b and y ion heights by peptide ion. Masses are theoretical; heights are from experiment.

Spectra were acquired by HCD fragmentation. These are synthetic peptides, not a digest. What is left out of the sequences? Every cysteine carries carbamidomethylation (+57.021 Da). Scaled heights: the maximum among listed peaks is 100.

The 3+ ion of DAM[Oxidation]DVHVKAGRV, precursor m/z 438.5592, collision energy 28
187.071 [19.6] "b2"
265.674 [7.9] "y5^2+"
315.208 [5.7] "y6^2+"
331.209 [8.2] "y3"
334.107 [7.4] "b3"
343.134 [1.9] "b6^2+"
383.738 [31.3] "y7^2+"
402.246 [25.9] "y4"
433.272 [30.6] "y8^2+"
449.134 [2.1] "b4"
490.785 [71.2] "y9^2+"
530.341 [32.9] "y5"
564.303 [100.0] "y10^2+"
599.822 [4.7] "y11^2+"
629.409 [17.6] "y6"
685.261 [2.2] "b6"
766.468 [12.2] "y7"

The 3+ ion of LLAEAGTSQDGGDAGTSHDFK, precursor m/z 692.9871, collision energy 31
147.113 [15.6] "y1"
227.175 [100.0] "b2"
294.181 [45.9] "y2"
298.213 [29.3] "b3"
317.153 [4.0] "y5^2+"
396.188 [3.1] "y7^2+"
409.208 [14.3] "y3"
427.255 [12.2] "b4"
431.706 [3.5] "y8^2+"
546.267 [16.7] "y4"
603.755 [3.5] "y12^2+"
633.299 [16.4] "y5"
667.784 [7.2] "y13^2+"
711.300 [23.1] "y14^2+"
734.347 [10.6] "y6"
761.824 [15.2] "y15^2+"
790.335 [44.9] "y16^2+"
791.368 [38.2] "y7"
825.853 [57.0] "y17^2+"
862.405 [28.4] "y8"
890.374 [24.1] "y18^2+"
925.893 [68.4] "y19^2+"
977.432 [9.7] "y9"
982.435 [11.1] "y20^2+"
1034.454 [9.1] "y10"
1091.475 [31.7] "y11"
1206.502 [33.2] "y12"
1334.561 [8.6] "y13"
1421.593 [10.9] "y14"

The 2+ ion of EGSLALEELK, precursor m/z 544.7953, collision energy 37
147.113 [79.5] "y1"
187.071 [17.4] "b2"
260.197 [100.0] "y2"
274.103 [14.7] "b3"
389.239 [20.9] "y3"
518.282 [52.2] "y4"
631.366 [69.7] "y5"
702.403 [87.3] "y6"
815.487 [15.5] "y7"
902.519 [8.8] "y8"
959.541 [5.5] "y9"

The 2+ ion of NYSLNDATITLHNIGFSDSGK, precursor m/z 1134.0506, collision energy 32
278.114 [93.8] "b2"
291.166 [95.6] "y3"
365.146 [48.6] "b3"
493.225 [47.9] "y5"
697.315 [100.0] "y7"
810.399 [32.2] "y8"
924.442 [66.3] "y9"
1061.501 [74.9] "y10"
1174.585 [36.5] "y11"
1275.633 [84.9] "y12"
1388.717 [47.0] "y13"
1489.765 [55.5] "y14"
1789.871 [35.4] "y17"

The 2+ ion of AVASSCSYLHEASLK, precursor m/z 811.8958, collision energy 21
147.113 [11.3] "y1"
171.113 [16.2] "b2"
242.150 [11.3] "b3"
347.229 [12.2] "y3"
418.266 [12.2] "y4"
547.309 [13.3] "y5"
684.367 [24.6] "y6"
691.324 [35.9] "y12^2+"
726.843 [100.0] "y13^2+"
776.377 [11.7] "y14^2+"
939.424 [10.0] "b9"
960.515 [9.4] "y8"
1047.547 [11.5] "y9"
1076.483 [9.3] "b10"
1205.526 [9.8] "b11"
1207.578 [10.4] "y10"
1276.563 [9.7] "b12"
1294.610 [19.7] "y11"
1381.642 [12.6] "y12"
1452.679 [8.7] "y13"
1476.679 [10.2] "b14"